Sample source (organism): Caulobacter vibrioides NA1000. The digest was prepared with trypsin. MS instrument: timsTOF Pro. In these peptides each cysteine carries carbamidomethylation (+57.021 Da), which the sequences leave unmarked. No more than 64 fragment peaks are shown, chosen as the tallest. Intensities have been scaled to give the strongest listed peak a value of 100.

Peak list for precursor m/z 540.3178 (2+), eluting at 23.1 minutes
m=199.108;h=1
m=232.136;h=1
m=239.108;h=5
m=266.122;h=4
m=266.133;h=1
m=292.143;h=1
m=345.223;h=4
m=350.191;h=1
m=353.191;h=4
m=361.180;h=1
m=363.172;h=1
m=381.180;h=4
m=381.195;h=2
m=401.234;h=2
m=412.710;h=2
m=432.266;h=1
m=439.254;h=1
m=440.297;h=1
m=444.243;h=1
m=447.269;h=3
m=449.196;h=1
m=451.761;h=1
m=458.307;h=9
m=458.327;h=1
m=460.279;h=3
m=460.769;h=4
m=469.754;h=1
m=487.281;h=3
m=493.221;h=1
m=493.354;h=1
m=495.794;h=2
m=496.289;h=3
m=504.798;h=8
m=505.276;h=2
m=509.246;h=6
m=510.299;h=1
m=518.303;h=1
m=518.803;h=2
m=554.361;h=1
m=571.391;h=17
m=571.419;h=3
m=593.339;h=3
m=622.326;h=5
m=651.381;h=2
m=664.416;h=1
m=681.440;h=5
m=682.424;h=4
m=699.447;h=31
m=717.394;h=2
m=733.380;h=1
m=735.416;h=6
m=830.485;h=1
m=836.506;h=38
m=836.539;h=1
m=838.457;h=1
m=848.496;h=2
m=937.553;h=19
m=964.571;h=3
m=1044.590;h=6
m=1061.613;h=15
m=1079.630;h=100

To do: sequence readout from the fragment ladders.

Precursor m/z 540.3178, charge 2+, neutral mass 1078.621 Da.

y series | from C-terminus | start H2O + H+ (19.018):
y2 232.136: +213.118 = a gap that could be G + R, or N + V
y3 345.223: +113.087 = L/I
y4 458.307: +113.084 = L/I
y5 571.391: +113.084 = L/I
y6 699.447: +128.056 = Q
y7 836.506: +137.059 = H
y8 937.553: +101.047 = T
Going from the last y ion to the whole peptide (MH+): 142.08 = a mass that would fit A + A

Here is the b series, read from the N-terminus and starting from a proton (1.007):
b ion 509.246: +508.239 = an unread stretch
b ion 622.326: +113.080 = L/I
b ion 735.416: +113.090 = L/I
b ion 848.496: +113.080 = L/I
What is left from the last b ion to MH+ less water: 213.12 = a gap that could be G + R, or N + V

Together the steps give <142.08>THQLLL<213.118>, with each open stretch written as its mass. Read L as L or I.

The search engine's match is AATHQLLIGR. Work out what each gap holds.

- AA: calculated 142.074, observed 142.08
- GR: calculated 213.123, observed 213.118
The whole peptide comes to 1078.625 Da, against 1078.621 measured.

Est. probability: 0.99
Interpreted peaks: y2 232.14 | int HQ 266.12 | y3 345.22 | b4-H2O 363.17 | y4-H2O 440.30 | y4 458.31 | y8-H2O++ 460.28 | y8-NH3++ 460.77 | y9-H2O++ 495.79 | y9-NH3++ 496.29 | y9++ 504.80 | b5 509.25 | y5-NH3 554.36 | y5 571.39 | b6 622.33 | y6-NH3 682.42 | y6 699.45 | b7-H2O 717.39 | b7 735.42 | b8-H2O 830.49 | y7 836.51 | b8 848.50 | y8 937.55 | prec 1079.63